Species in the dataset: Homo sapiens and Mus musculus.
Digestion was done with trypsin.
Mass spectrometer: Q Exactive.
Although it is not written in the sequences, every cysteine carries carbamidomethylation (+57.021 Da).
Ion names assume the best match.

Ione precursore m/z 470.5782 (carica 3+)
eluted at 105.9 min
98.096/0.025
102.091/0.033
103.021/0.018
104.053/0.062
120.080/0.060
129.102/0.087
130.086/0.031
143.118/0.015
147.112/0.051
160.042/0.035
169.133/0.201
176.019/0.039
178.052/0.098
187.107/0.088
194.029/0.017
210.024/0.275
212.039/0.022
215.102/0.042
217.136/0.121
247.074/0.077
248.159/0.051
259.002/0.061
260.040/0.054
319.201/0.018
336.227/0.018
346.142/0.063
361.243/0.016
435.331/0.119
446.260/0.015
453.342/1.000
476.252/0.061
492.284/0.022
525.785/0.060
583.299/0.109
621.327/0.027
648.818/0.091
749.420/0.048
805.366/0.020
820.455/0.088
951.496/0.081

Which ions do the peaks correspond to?
- 147.112: y1
- 248.159: y2
- 361.243: y3
- 492.284: y4
- 621.327: y5
- 749.420: y6
- 820.455: y7
- 951.496: y8
- 476.252: y8++
- 525.785: y9++
- 583.299: y10++
- 648.818: y11++
- 129.102: y1-H2O
- 130.086: y1-NH3
- 217.136: a2
- 346.142: int MDV
- 104.053: imm. M

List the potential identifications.
LMDVMAKEMLTK (confident, 99%)